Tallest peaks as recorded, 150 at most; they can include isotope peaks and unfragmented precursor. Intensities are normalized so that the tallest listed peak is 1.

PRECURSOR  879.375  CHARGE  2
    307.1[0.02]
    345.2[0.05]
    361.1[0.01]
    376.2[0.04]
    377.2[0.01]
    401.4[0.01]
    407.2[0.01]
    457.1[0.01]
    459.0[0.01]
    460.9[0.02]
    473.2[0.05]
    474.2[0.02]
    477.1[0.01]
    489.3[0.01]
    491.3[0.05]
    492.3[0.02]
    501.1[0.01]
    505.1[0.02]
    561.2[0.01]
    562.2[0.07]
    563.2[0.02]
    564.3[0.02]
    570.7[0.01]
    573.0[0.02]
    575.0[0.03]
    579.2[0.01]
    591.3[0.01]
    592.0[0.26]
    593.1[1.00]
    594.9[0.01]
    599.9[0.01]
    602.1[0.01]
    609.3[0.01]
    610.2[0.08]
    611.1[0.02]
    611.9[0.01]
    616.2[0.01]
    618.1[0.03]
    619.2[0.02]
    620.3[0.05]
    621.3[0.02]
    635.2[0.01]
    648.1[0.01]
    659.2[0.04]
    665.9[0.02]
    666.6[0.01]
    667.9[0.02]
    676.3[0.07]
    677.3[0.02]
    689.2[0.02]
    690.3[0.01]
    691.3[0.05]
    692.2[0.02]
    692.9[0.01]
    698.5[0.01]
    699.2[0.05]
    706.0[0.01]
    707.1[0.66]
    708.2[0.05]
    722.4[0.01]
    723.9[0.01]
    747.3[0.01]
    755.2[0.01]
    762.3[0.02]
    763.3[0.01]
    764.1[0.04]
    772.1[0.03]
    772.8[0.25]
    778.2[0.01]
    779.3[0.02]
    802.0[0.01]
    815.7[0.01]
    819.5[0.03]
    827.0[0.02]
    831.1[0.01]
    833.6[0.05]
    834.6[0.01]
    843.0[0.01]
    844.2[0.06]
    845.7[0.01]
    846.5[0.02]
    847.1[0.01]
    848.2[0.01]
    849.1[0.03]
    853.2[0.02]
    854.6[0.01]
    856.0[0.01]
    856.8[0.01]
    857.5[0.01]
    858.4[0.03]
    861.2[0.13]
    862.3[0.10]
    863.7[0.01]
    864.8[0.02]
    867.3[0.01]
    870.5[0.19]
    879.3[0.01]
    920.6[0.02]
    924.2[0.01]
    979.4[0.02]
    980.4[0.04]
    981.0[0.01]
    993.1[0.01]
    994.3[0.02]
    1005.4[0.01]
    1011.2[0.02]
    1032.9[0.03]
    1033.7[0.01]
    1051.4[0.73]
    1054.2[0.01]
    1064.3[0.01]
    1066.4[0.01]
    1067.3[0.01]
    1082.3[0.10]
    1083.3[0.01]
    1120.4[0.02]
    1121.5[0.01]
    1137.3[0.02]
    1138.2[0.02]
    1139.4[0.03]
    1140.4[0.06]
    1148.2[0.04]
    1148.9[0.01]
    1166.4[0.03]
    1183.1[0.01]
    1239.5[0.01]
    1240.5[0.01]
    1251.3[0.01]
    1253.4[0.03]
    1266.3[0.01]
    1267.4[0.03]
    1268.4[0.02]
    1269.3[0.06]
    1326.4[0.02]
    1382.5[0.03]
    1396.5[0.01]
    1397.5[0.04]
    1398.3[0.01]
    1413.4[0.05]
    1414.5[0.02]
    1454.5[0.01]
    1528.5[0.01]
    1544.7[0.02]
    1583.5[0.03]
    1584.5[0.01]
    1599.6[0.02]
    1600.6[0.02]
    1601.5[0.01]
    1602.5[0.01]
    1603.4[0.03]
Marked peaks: 676.3 y6, 1051.4 y10, 1166.4 y11 +N[+0.9840], 1253.4 y12 +S, 1413.4 y13 +C[+57.0215], 345.2 b1 +[+229.1629]-D, 592.0 b3 +C[+57.0215]S, 707.1 b4 +N[+0.9840], 764.1 b5 +G, 1011.2 b7 +C[+57.0215]S, 1082.3 b8 +A, 1397.5 b11 +PFA, 1583.5 b13 +GE, 562.2 y5-NH3, 659.2 y6-NH3, 689.2 b4-H2O, 870.5 precursor-H2O²⁺, 563.2 y5-NH3 13C, 677.3 y6 13C, 690.3 b4-H2O 13C, 708.2 b4 13C, 1083.3 b8 13C, 1398.3 b11 13C, 1414.5 y13 13C, 1584.5 b13 13C
Possible identities: {"[+229.1629]-DC[+57.0215]SN[+0.9840]GC[+57.0215]SAPFAGER": 0.99}
Elemental formula: C67[13C]4H109N20[15N]O27S2 | Monoisotopic mass: 1756.7348 Da | Matched intensity: 41% | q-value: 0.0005 | Protein's organism: Mus musculus | Observed mass: 1756.735 Da | Residues the ladder does not order: C6-S7, P9-A11, G12-E13

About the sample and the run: The sample was sourced from Mus musculus. The digesting enzyme was trypsin. Dissociation method: CID. Fragment tolerance: 0.5 m/z.